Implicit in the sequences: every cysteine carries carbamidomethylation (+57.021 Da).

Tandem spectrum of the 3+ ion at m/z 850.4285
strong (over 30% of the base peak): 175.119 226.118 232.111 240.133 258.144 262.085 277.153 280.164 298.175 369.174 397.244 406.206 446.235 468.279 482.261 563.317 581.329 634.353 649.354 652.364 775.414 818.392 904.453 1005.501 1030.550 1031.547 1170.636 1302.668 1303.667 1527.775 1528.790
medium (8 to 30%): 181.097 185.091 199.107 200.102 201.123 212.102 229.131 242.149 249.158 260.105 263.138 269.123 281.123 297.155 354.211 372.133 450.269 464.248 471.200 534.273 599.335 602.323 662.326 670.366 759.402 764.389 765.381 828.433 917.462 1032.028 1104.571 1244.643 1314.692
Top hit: GATCVYLEKPGAPTVTELQQMQK
Confidence: highly likely
Formula: C110H181N29O36S2; Calculated mass: 2548.2665 Da; Intensity explained: 37%; Cleavages seen: 10 of 22; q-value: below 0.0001; Protein: Gfo/Idh/MocA-like oxidoreductase N-terminal domain-containing protein (PHATRDRAFT_49287, B7GA38); Residues: 915-937; Residues whose order the peaks leave open: G1-E8, P10-A12, P13-T14, M21-K23
Peaks accounted for:
b(3)-H2O+: 212.102
PGA internal: 226.118
y(2)-NH3+: 258.144
PTV-H2O internal: 280.164
PTV internal: 298.175
KPGA internal: 354.211
b(4)-H2O+: 372.133
y(3)+: 406.206
LEKP internal: 468.279
b(5)-H2O+: 471.200
y(4)+: 534.273
y(5)+: 662.326
y(14)++: 764.389
y(6)+: 775.414
y(15)++: 828.433
y(7)+: 904.453
y(8)+: 1005.501
y(9)+: 1104.571
y(11)+: 1302.668
y(11)+ M+1: 1303.667
y(14)+: 1527.775
y(14)+ M+1: 1528.790

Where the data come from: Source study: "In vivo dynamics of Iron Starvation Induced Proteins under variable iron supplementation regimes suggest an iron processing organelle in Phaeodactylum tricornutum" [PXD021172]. Material from Phaeodactylum tricornutum was analysed. Sample conditions: material: cells. Protease: trypsin. Measurements were performed with Q Exactive Plus as the instrument.